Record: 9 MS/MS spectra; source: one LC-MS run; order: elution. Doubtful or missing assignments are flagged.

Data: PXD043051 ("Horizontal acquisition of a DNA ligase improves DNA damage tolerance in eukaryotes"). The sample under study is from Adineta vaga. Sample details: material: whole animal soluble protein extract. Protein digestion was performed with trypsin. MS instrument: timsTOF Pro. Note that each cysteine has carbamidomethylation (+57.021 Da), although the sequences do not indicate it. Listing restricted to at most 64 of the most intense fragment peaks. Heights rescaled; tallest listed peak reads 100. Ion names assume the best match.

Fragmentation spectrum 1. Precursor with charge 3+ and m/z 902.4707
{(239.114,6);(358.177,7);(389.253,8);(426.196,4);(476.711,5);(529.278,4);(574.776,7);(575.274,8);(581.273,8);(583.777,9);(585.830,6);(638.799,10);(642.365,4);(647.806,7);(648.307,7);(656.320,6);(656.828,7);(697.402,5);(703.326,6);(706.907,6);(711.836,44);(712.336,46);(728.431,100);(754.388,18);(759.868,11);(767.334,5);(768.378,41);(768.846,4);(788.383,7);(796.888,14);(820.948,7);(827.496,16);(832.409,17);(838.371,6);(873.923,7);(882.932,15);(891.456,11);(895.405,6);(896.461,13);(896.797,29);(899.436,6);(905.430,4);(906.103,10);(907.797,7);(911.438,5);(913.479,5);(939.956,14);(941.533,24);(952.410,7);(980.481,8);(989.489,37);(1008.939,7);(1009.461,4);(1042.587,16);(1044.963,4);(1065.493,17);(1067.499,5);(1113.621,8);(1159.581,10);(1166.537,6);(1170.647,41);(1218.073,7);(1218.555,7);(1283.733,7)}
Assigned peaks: y3 (389.25), y6 (728.43), y7 (827.50), y8 (941.53), y9 (1042.59), y10 (1113.62), y11 (1170.65), y11^2 (585.83), y12 (1283.73), y12^2 (642.37), y15^2 (820.95), b2 (239.11), b5 (581.27), b7 (767.33), b8 (838.37), b9 (895.41), b10 (952.41), b10^2 (476.71), b11 (1065.49), b12 (1166.54), b12^2 (583.78), b13^2 (647.81), b14^2 (711.84), b15^2 (768.38), b16^2 (796.89), b17^2 (832.41), b18^2 (882.93), b19^2 (939.96), b20^2 (989.49), y13-H2O^2 (697.40), b12-H2O^2 (574.78), b12-NH3^2 (575.27), b13-H2O^2 (638.80), b14-NH3^2 (703.33), b15-NH3^2 (759.87), b16-NH3^2 (788.38), b18-H2O^2 (873.92), b20-H2O^2 (980.48), p-H2O^3 (896.46), p-NH3^3 (896.80), b13^2 13C (648.31), b14^2 13C (712.34)
Sequence: THVQDGEAGGITQQIGATNVPLETIR (almost certain, 99%)

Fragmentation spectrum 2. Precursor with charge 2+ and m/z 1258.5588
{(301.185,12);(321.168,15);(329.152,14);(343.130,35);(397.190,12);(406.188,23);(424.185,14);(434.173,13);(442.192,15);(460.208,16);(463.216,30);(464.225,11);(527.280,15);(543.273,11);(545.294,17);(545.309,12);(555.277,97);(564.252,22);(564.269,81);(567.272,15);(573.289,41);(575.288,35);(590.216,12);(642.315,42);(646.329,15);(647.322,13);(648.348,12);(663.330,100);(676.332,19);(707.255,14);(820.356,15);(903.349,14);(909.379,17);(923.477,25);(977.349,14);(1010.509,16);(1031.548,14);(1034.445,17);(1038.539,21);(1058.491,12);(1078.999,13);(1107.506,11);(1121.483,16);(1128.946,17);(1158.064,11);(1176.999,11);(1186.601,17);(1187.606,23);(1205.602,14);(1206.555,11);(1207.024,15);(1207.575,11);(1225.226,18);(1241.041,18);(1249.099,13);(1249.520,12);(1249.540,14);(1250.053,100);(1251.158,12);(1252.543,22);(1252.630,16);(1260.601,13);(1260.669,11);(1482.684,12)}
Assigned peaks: y4 (406.19), y5 (463.22), y6 (564.27), y7 (663.33), y9 (923.48), y14 (1482.68), b5 (460.21), b6 (573.29), b8 (820.36), b10 (1034.45), b11 (1121.48), b12 (1249.54), b4-H2O (343.13), b5-H2O (442.19), b6-H2O (555.28), b7-H2O (642.32), a6 (545.29), p-NH3^2 (1250.05)
Sequence: EGSSVLSCDVSQDDNFIVTGSGDK (highly likely, 90%)

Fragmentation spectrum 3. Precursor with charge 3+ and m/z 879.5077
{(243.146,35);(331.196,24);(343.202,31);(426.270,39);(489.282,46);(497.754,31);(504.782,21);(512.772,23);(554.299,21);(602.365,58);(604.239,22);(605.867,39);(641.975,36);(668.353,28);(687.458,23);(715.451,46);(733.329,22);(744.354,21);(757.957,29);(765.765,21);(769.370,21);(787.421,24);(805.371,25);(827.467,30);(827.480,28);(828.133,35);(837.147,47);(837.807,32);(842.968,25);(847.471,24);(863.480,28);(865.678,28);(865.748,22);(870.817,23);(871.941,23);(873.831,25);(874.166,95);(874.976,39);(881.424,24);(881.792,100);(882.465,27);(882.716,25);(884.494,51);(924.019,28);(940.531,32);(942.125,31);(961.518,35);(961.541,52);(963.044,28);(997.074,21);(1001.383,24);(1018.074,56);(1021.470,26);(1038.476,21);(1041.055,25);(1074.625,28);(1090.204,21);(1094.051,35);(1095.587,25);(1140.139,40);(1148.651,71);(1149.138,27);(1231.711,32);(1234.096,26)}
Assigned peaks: y11^2 (605.87), y18^2 (961.54), y19^2 (1018.07), y20^2 (1074.63), b2 (243.15), b4 (489.28), b5 (602.37), b6 (715.45), b16^2 (884.49), b23^2 (1231.71), y8-H2O^2 (426.27), y17-H2O^2 (924.02), a6 (687.46), p-NH3^3 (873.83)
Sequence: KNVFIIGATNRPDIIDSAILRPGR (about even, 45%); or KNVFIIGATNRPDILDSAILRPGR (about even, 45%)

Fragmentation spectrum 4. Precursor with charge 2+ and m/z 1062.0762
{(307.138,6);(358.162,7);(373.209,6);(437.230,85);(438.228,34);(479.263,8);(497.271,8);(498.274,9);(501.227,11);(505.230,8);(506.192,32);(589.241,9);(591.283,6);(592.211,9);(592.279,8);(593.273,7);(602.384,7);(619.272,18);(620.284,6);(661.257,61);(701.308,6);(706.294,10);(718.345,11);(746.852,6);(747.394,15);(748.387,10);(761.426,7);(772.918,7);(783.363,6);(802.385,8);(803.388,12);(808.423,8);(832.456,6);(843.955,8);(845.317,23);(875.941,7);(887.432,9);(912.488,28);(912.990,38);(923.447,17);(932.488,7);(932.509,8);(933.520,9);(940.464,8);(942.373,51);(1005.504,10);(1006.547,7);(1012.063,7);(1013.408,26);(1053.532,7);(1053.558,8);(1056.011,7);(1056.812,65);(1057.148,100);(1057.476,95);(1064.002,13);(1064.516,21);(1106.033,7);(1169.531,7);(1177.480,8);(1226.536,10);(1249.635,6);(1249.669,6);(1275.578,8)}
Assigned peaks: y6 (761.43), y16^2 (843.96), y17^2 (912.49), b3 (437.23), b6 (747.39), b12 (1249.64), b16^2 (875.94), b17^2 (932.49), p-NH3^2 (1053.56), y17^2 13C (912.99)
Sequence: IWHPNVSSVTGAICLDILK (highly likely, 90%)

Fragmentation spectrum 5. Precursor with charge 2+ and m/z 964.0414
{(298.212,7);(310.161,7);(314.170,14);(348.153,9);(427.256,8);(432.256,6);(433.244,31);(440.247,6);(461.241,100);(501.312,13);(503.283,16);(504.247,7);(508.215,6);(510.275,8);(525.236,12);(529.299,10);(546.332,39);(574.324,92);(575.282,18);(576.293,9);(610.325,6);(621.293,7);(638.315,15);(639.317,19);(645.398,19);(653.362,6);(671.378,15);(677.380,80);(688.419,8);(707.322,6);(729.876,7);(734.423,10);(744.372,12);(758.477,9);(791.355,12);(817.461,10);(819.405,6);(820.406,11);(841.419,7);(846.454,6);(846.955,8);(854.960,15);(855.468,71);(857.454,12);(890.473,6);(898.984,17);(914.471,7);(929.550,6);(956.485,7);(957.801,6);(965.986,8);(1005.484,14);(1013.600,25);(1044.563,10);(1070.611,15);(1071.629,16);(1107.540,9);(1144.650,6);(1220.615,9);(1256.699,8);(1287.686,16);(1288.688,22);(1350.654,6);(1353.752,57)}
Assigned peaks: y6 (645.40), y7 (758.48), y10 (1013.60), y11 (1070.61), y12 (1256.70), y13 (1353.75), y13^2 (677.38), b3 (314.17), b4 (461.24), b5 (574.32), b6 (671.38), b7 (857.45), b8 (914.47), y17-NH3^2 (898.98), b6-H2O (653.36), a4 (433.24), a5 (546.33), internal-AEF (348.15)
Sequence: LAEFIPWGPASIQVALSK (highly likely, 85%)

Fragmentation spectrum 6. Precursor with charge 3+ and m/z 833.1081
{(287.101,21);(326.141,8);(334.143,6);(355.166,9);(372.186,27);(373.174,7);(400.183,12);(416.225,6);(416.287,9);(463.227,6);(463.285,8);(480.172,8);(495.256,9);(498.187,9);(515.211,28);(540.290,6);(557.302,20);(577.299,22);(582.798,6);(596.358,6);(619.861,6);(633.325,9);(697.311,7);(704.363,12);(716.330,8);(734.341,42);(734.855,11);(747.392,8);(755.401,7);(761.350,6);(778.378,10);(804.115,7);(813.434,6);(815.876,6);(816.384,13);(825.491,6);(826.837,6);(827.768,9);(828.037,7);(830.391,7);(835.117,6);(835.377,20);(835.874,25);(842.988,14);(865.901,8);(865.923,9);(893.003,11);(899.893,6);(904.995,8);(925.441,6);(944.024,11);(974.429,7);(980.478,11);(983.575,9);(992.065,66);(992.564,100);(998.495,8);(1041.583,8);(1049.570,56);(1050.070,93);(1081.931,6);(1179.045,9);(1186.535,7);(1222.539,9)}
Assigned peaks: y16^2 (893.00), y18^2 (992.07), y19^2 (1049.57), b3 (287.10), b4 (400.18), b5 (515.21), y3-H2O (372.19), y3-NH3 (373.17), b5-NH3 (498.19), y18^2 13C (992.56), y19^2 13C (1050.07)
Sequence: GDNIDPTTLNILASLVDLNKDQK (about even, 60%)

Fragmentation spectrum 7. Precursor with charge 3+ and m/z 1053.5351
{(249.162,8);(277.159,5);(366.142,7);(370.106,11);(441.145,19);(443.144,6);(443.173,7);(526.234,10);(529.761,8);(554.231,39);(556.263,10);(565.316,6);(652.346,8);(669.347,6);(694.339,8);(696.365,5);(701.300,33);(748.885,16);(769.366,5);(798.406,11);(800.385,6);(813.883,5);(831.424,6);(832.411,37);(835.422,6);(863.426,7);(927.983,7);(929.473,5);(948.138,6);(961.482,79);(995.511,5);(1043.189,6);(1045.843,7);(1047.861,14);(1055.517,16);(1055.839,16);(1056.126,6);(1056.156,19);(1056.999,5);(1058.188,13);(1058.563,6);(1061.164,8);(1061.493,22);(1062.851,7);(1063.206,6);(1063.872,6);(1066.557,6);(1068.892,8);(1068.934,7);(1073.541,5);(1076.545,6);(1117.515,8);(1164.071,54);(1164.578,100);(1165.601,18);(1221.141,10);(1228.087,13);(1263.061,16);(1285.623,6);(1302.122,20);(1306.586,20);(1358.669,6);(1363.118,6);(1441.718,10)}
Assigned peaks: y9^2 (529.76), y13^2 (748.89), y14^2 (798.41), y21^2 (1164.07), y26^2 (1441.72), y26^3 (961.48), b2 (277.16), b7 (832.41), b8 (929.47), b9 (1076.55), b6-H2O (701.30), a2 (249.16), p-NH3^3 (1047.86), internal-PTEDL (556.26), y21^2 13C (1164.58)
Sequence: LYPTEDLPFTESGLVPDIIFNPHGFPSR (highly likely, 90%)

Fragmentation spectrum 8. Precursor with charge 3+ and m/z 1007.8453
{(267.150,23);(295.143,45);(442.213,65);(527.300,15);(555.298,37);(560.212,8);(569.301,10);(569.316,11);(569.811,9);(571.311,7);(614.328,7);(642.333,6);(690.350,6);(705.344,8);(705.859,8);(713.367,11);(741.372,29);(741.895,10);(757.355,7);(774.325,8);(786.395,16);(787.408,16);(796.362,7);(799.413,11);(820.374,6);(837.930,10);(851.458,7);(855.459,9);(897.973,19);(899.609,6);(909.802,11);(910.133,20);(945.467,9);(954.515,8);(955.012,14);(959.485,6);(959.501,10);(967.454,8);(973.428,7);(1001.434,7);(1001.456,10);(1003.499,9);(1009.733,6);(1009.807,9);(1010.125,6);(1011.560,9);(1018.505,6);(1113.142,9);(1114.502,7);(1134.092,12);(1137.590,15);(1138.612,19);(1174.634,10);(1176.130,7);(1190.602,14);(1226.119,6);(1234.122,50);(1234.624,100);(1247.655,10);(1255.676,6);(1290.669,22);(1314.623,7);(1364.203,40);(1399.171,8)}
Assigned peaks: y10 (1137.59), y10^2 (569.30), y14^2 (741.37), y17^2 (897.97), y18^2 (954.52), y22^2 (1190.60), y23^2 (1234.12), y24^2 (1290.67), y25^2 (1364.20), y25^3 (909.80), b2 (295.14), b3 (442.21), b4 (555.30), b5 (642.33), b6 (757.36), b8 (1001.43), b9 (1114.50), b11 (1314.62), a2 (267.15), a4 (527.30), a8 (973.43), y25^3 13C (910.13), y18^2 13C (955.01), y23^2 13C (1234.62)
Sequence: FFFISDDELLSILGSAEPAAIQEHMIK (highly likely, 90%)

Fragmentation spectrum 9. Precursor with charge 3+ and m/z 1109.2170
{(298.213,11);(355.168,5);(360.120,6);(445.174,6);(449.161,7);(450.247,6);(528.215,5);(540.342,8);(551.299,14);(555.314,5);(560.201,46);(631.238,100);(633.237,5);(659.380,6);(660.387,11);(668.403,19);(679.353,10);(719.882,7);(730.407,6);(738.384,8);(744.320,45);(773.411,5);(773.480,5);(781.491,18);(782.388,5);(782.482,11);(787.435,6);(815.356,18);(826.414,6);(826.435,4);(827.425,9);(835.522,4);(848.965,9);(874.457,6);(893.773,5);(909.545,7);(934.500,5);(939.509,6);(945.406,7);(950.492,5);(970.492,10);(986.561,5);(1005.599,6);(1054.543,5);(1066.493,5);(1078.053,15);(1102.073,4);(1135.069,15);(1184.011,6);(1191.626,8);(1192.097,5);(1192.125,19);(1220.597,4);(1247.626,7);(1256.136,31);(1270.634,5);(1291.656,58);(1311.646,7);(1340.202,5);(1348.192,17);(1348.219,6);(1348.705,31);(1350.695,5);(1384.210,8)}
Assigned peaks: y5 (660.39), y6 (773.48), y11^2 (659.38), y14^2 (848.97), y16^2 (970.49), y19^2 (1135.07), y20^2 (1191.63), y21^2 (1256.14), y22^2 (1291.66), y23^2 (1348.19), b4 (445.17), b5 (560.20), b6 (631.24), b7 (744.32), b8 (815.36), y21-NH3^2 (1247.63), y20^2 13C (1192.13)
Sequence: [Gln->pyro-Glu]-QAFDDAIAELDTLNEDTYKDSTLIMQLLR (highly likely, 90%)